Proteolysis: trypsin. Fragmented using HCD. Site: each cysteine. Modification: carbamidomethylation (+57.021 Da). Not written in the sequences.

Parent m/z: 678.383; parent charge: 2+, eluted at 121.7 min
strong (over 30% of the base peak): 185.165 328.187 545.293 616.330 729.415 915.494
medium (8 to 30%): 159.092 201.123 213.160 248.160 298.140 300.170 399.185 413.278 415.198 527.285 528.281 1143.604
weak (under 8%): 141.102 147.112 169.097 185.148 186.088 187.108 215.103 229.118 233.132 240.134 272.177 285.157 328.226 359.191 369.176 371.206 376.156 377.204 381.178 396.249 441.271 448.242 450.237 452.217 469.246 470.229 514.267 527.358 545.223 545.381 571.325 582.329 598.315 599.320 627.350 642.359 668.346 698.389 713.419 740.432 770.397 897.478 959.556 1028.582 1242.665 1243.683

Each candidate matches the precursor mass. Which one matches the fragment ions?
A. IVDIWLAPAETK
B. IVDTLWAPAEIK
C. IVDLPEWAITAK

The answer is A, IVDIWLAPAETK. Matched ions (b and y): 16 for A, 6 for B and 8 for C.

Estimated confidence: secure, 99%
Assigned peaks:
y1 +K: 147.112
y2 +T: 248.160
y3 +E: 377.204
y4 +A: 448.242
y5 +P: 545.293
y6 +A: 616.330
y7 +L: 729.415
y8 +W: 915.494
y9 +I: 1028.582
y10 +D: 1143.604
y11 +V: 1242.665
b2 +IV: 213.160
b3 +D: 328.187
b4 +I: 441.271
b5 +W: 627.350
b6 +L: 740.432
y3-H2O: 359.191
y5-H2O: 527.285
y6-H2O: 598.315
y8-H2O: 897.478
a2: 185.165
a4: 413.278
int AP-CO: 141.102
int AP: 169.097
int VD-CO: 187.108
int DI-CO: 201.123
int VD: 215.103
int DI: 229.118
int APA: 240.134
int IW-CO: 272.177
int PAE: 298.140
int IW: 300.170
int APAE: 369.176
int WLA: 371.206
int PAET: 399.185
int DIW: 415.198
int VDIW: 514.267
int DIWL: 528.281
immonium W: 159.092